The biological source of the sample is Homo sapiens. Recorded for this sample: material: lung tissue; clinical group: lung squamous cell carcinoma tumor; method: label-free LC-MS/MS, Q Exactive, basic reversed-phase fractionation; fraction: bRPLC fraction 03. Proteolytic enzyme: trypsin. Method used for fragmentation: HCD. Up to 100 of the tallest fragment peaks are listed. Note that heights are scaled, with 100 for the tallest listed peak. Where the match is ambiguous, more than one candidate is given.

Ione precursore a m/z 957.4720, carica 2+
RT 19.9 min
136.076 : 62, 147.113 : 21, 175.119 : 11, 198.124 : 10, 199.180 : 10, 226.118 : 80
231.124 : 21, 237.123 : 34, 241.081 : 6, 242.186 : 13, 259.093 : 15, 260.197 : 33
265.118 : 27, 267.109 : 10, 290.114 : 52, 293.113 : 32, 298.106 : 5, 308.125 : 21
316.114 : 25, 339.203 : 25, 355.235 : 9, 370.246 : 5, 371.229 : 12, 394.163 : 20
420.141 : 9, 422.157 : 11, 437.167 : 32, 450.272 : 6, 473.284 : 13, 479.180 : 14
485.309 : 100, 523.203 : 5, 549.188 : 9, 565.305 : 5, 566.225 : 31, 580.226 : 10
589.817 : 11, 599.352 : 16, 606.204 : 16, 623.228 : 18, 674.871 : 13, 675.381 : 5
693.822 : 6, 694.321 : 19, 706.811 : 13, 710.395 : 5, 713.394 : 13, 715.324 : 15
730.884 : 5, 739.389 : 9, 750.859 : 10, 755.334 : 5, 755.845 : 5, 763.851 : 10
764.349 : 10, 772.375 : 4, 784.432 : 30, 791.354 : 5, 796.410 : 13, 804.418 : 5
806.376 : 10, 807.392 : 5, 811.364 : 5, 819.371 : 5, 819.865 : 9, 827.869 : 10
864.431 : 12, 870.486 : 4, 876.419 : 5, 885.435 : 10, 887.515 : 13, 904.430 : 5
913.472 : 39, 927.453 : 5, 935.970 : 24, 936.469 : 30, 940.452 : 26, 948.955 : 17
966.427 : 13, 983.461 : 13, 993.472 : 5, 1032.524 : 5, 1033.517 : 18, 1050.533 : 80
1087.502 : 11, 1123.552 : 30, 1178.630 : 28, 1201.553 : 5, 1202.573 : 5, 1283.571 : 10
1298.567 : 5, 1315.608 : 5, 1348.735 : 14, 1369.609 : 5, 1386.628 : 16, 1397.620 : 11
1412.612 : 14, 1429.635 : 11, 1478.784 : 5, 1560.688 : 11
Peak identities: {"147.113": "y1 +K", "260.197": "y2 +L", "485.309": "y4 +PQ", "599.352": "y5 +N", "713.394": "y6 +N", "784.432": "y7 +A", "913.472": "y8 +E", "1050.533": "y9 +H", "1178.630": "y10 +K", "589.817": "y10^2+", "1348.735": "y12 +GL", "674.871": "y12^2+", "739.389": "y13^2+ +E", "308.125": "b2 +(+43.01)-TY", "437.167": "b3 +E", "623.228": "b5 +EG", "1201.553": "b10", "1429.635": "b12 +NN", "715.324": "b12^2+", "763.851": "b13^2+ +P", "827.869": "b14^2+ +Q", "242.186": "y2-H2O", "370.246": "y3-H2O", "371.229": "y3-NH3", "1032.524": "y9-H2O", "1033.517": "y9-NH3", "730.884": "y13-NH3^2+", "290.114": "b2-H2O", "983.461": "b8-H2O", "1298.567": "b11-NH3", "1412.612": "b12-NH3", "706.811": "b12-NH3^2+", "755.334": "b13-NH3^2+", "819.371": "b14-NH3^2+", "948.955": "parent-NH3^2+", "198.124": "int(PQ-CO)", "226.118": "int(PQ)", "241.081": "int(EE-H2O)", "259.093": "int(EE)", "265.118": "int(YE-CO)", "267.109": "int(HE)", "293.113": "int(YE)", "298.106": "int(EEG-H2O)", "316.114": "int(EEG)", "339.203": "int(PQL)", "422.157": "int(YEE)", "479.180": "int(YEEG)", "136.076": "Imm-Y", "764.349": "b13^2+ 13C", "819.865": "b14-NH3^2+ 13C"}
Rank 1: (+43.01)-TYEEGLKHEANNPQLK [99%]
Calculated monoisotopic mass: 1912.9279 Da | Share of listed intensity explained: 65% | Bonds covered: 14 of 15 | Protein: Stress-induced-phosphoprotein 1 (STIP1, P31948) | Location: 94-109 | Taxon: Homo sapiens | Measured neutral mass: 1912.929 Da | Order not shown by the fragments: T1-Y2